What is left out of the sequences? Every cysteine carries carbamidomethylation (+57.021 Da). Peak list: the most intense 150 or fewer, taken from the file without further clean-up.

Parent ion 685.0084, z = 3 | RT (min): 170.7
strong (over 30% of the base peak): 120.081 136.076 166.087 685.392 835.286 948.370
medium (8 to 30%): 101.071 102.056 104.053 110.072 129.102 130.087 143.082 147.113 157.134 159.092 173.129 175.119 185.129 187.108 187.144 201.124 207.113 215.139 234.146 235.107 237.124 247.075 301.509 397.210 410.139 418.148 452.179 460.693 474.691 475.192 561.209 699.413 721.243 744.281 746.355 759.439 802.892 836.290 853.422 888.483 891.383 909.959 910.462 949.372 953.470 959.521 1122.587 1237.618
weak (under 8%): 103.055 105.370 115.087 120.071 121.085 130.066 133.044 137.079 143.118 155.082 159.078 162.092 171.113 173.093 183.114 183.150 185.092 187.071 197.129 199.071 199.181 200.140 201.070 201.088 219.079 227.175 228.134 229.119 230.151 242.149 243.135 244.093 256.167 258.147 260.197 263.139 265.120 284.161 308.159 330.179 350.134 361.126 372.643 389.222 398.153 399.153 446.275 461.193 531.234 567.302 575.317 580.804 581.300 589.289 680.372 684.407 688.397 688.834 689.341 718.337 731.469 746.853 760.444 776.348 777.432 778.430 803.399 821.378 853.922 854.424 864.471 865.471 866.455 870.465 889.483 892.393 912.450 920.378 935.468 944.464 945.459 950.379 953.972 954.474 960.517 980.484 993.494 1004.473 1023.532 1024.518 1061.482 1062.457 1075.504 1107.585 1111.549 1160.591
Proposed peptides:
1. FSLTLN(deam)TDHGDILLDYSK (confidence 95%)
Formula: C92H141N21O32
Mass error: -0.9 ppm
Intensity explained: 29%
Bond coverage: 11 of 17
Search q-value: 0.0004
Observed mass: 2052.003 Da
Explained peaks: 147.11 = y1 +K | 234.15 = y2 +S | 397.21 = y3 +Y | 1023.53 = y9 | 1160.59 = y10 +H | 580.80 = y10(2+) | 688.83 = y12(2+) +TD | 746.36 = y13(2+) +N(deam) | 802.89 = y14(2+) +L | 853.42 = y15(2+) +T | 909.96 = y16(2+) +L | 953.47 = y17(2+) +S | 235.11 = b2 +FS | 129.10 = y1-18 | 130.09 = y1-17 | 944.46 = y17-18(2+) | 330.18 = b3-18 | 207.11 = a2 | 110.07 = imm(H) | 120.08 = imm(F) | 136.08 = imm(Y) | 121.09 = imm(F)+i | 137.08 = imm(Y)+i | 689.34 = y12(2+)+i | 746.85 = y13(2+)+i | 803.40 = y14(2+)+i | 853.92 = y15(2+)+i | 854.42 = y15(2+)+2i | 910.46 = y16(2+)+i | 953.97 = y17(2+)+i | 954.47 = y17(2+)+2i

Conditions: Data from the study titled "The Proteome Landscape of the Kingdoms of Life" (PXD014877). Enzymatic digestion was performed using trypsin. The measurements used Q Exactive as the mass spectrometer and HCD for fragmentation.